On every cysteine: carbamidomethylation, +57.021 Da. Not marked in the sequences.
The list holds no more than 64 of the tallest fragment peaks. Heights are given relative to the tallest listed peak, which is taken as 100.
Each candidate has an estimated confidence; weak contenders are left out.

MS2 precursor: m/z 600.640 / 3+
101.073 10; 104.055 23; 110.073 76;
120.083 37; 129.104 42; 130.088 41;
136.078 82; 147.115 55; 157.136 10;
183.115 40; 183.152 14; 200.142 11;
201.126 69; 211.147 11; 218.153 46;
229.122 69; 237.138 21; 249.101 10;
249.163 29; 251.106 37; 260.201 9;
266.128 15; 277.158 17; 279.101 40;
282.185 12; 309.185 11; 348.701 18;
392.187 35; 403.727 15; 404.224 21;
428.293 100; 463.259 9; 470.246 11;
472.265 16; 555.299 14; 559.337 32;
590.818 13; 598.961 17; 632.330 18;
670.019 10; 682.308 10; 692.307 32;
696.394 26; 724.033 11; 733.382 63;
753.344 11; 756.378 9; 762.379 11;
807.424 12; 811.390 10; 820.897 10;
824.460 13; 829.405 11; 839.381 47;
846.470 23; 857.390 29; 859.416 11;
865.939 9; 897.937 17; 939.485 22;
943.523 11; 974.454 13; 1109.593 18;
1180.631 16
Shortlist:
* ESAAHVDFPLTDQELK (0.90)
PTMs: none
Explained intensity: 32%
Bonds covered: 6 of 15
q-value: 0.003
Protein match: Peptide deformylase (def, A0AAW9JYB0)
Residues: 17-32
Organism: Carnobacterium maltaromaticum
Neutral mass: 1798.898 Da
Identified fragments: {"y1": 147.115, "y2": 260.201, "y5": 632.330, "y6": 733.382, "y7": 846.470, "y8": 943.523, "y8²⁺": 472.265, "b8": 857.390, "y1-H2O": 129.104, "y1-NH3": 130.088, "y8-H2O²⁺": 463.259, "b7-H2O": 692.307, "b8-H2O": 839.381, "imm. Q": 101.073, "imm. H": 110.073, "imm. F": 120.083}

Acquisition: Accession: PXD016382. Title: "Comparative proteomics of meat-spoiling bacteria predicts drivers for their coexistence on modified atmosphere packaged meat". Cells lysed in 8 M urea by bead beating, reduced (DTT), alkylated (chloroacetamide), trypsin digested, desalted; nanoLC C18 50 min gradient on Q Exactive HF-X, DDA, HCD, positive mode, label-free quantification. The sample: material: bacterial cells; medium: meat simulation medium; time: exponential growth phase. Enzyme: trypsin. The fragmentation method was HCD, and the measurements were made on Q Exactive HF-X.